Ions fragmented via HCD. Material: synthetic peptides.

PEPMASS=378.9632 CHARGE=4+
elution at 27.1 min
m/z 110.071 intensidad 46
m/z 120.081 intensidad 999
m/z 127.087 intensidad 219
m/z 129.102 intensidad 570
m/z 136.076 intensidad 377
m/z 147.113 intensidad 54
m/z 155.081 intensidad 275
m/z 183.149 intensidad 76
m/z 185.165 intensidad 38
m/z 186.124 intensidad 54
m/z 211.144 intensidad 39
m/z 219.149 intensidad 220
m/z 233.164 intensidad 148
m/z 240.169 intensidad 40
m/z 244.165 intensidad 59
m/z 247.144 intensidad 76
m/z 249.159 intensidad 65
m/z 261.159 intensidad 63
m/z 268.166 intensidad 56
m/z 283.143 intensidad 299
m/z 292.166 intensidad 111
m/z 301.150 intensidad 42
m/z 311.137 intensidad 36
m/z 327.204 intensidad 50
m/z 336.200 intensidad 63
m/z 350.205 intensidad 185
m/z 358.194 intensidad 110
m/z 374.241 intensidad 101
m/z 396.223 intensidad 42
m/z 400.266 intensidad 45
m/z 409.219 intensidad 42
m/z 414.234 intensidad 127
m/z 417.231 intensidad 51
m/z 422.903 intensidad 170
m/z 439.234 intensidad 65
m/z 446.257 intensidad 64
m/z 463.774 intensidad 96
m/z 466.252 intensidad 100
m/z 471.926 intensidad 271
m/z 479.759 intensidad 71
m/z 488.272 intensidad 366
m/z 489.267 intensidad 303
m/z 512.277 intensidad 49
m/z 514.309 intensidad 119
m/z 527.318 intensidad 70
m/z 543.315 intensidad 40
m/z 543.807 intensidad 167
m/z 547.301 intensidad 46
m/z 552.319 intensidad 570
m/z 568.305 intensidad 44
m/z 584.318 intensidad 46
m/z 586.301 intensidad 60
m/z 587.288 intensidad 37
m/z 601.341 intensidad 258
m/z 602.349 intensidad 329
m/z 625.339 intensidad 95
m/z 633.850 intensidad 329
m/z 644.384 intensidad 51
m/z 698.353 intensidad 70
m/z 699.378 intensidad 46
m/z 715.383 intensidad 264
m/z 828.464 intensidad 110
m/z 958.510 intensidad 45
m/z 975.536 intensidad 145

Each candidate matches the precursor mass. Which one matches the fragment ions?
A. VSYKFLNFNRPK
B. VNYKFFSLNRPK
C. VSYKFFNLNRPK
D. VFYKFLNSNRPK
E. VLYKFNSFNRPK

Which one? D, VFYKFLNSNRPK. For the b and y ions, the match counts are 6 for A, 5 for B, 6 for C, 15 for D and 5 for E.

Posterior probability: 0.99
What each peak is: 147.113 = y1; 244.165 = y2; 400.266 = y3; 514.309 = y4; 601.341 = y5; 715.383 = y6; 358.194 = y6++; 828.464 = y7; 975.536 = y8; 488.272 = y8++; 552.319 = y9++; 633.850 = y10++; 422.903 = y10+++; 471.926 = y11+++; 247.144 = b2; 129.102 = y1-H2O; 584.318 = y5-NH3; 292.166 = y5-H2O++; 698.353 = y6-NH3; 958.510 = y8-NH3; 479.759 = y8-NH3++; 543.315 = y9-H2O++; 543.807 = y9-NH3++; 625.339 = y10-NH3++; 219.149 = a2; 233.164 = internal FL-CO; 261.159 = internal FL; 283.143 = internal FY-CO; 311.137 = internal FY; 439.234 = internal FYK; 586.301 = internal FYKF; 120.081 = immonium F; 136.076 = immonium Y